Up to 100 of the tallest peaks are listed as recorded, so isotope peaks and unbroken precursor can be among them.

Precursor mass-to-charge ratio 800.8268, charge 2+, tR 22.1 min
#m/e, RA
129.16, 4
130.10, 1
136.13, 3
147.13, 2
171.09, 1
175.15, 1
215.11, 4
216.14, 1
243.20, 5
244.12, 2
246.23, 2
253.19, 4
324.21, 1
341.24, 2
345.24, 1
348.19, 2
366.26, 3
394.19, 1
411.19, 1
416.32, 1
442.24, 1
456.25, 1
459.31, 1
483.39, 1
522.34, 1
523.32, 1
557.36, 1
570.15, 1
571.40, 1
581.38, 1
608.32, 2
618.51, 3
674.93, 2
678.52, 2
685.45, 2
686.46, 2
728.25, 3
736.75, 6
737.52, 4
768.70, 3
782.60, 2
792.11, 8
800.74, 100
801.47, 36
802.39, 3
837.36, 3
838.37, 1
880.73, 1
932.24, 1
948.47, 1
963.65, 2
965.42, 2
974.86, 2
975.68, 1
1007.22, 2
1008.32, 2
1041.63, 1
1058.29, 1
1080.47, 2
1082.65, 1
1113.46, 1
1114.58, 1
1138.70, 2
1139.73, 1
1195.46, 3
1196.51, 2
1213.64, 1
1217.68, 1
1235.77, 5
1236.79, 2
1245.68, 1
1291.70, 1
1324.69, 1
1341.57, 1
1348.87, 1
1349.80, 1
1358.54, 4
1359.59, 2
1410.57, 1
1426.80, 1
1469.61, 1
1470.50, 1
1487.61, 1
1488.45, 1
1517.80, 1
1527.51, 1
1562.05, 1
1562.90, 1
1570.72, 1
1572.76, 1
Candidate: IEYDDQNDGSCDVK - almost certain
Formula: C64H97N17O29S; Theoretical neutral mass: 1599.6359 Da; Mass error: +2.0 ppm; Protein's organism: Mus musculus
Ions assigned: 129.16 [y(1)-H2O]; 136.13 [imm. Y]; 147.13 [y(1)]; 215.11 [a(2)]; 243.20 [b(2)]; 246.23 [y(2)]; 483.39 [y(9)^2+]; 608.32 [y(6)]; 792.11 [parent-H2O^2+]; 837.36 [y(8)]; 838.37 [y(8) iso1]; 965.42 [y(9)]; 1080.47 [y(10)]; 1195.46 [y(11)]; 1196.51 [y(11) iso1]; 1341.57 [y(12)-NH3]; 1358.54 [y(12)]; 1359.59 [y(12) iso1]; 1469.61 [y(13)-H2O]; 1470.50 [y(13)-NH3]; 1487.61 [y(13)]; 1488.45 [y(13) iso1]

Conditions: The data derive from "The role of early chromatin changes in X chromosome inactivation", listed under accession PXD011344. Material from Mus musculus was analysed. Recorded for this sample: strain: TX1072 female embryonic stem cell line or derived clone; material: embryonic stem cell nuclear extract; extract: anti-FLAG immunoprecipitation, on-bead digest. The protease used was trypsin. Precursors were fragmented using HCD; instrument: Orbitrap Fusion. Fragment tolerance: 0.5 m/z.